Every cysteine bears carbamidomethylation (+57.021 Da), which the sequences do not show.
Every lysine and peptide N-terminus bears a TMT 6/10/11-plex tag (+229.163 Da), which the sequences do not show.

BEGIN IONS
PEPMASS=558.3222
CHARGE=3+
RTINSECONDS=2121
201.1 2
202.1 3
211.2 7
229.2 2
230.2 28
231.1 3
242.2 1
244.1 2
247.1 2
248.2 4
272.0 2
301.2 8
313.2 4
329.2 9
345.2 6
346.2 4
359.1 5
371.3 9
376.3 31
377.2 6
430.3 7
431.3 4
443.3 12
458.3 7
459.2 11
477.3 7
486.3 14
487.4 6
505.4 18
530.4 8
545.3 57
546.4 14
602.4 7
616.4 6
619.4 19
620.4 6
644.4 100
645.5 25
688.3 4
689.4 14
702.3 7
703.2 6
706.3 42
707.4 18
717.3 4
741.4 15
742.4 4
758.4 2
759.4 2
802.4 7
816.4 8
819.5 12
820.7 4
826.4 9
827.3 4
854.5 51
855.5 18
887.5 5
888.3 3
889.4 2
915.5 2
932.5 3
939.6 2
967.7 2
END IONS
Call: EADVPLISNEK - confident
PTMs: only the fixed ones
Calculated monoisotopic mass: 1671.9449 Da
Error: -0.1 ppm
Share of listed intensity explained: 70%
Bond coverage: 10 of 10
Order not fixed by the main ion series: none
Fragment annotation:
359.1  b1
371.3  b5²⁺
376.3  y1
377.2  y1 13C
430.3  b2
505.4  y2
545.3  b3
546.4  b3 13C
602.4  y3-NH3
616.4  a4
619.4  y3
620.4  y3 13C
644.4  b4
645.5  b4 13C
688.3  y4-H2O
689.4  y4-NH3
706.3  y4
707.4  y4 13C
741.4  b5
742.4  b5 13C
802.4  y5-NH3
819.5  y5
820.7  y5 13C
854.5  b6
855.5  b6 13C
932.5  y6
967.7  b7

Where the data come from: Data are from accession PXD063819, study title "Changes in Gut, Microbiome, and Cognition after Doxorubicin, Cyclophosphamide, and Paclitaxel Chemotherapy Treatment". Sample organism: Mus musculus. Mice were treated with chemotherapy (doxorubicin, cyclophosphamide and paclitaxel) to relate intestinal inflammation, gut microbiome changes and cognitive changes. Proteins were quantified in one TMT multiplex combining treated and control samples, split into basic-pH super-fractions. The enzyme used for digestion was trypsin. Instrument: Orbitrap Eclipse. Fragment tolerance: 0.5 m/z.